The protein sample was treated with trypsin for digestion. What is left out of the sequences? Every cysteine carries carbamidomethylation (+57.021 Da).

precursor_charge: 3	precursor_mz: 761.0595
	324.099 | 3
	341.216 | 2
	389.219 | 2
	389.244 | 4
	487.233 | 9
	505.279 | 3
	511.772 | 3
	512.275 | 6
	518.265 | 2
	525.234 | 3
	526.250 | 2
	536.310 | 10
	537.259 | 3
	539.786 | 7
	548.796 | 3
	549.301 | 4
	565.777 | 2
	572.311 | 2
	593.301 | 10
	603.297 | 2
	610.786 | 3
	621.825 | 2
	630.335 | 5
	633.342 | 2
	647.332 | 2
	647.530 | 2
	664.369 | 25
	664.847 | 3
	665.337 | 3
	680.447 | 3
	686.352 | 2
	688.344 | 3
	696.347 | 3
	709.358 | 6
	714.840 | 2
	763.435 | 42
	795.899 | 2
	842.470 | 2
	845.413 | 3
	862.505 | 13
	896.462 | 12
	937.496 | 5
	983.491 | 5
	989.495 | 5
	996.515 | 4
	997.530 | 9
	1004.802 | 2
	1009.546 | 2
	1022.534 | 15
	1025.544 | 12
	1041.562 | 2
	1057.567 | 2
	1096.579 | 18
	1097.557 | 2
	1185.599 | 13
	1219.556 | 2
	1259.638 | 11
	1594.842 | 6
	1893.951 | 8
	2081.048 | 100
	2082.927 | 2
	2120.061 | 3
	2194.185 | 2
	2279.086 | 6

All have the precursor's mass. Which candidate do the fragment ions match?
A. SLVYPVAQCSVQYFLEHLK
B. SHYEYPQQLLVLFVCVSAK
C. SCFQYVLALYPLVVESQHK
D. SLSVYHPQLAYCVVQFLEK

SLSVYHPQLAYCVVQFLEK, labeled D.

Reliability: very strong, 99%
Fragment assignments: y3 = 389.244, y4 = 536.310, y5 = 664.369, y6 = 763.435, y7 = 862.505, y8 = 1022.534, y8(2+) = 511.772, y9 = 1185.599, y9(2+) = 593.301, y13 = 1594.842, y16(2+) = 997.530, y17 = 2081.048, y18(2+) = 1097.557, b9 = 1025.544, b10 = 1096.579, b10(2+) = 548.796, b11 = 1259.638, b11(2+) = 630.335, y5-NH3 = 647.332, b10-H2O(2+) = 539.786, internal-YC = 324.099, internal-QFL = 389.219, internal-SVYH = 487.233, internal-QFLE = 518.265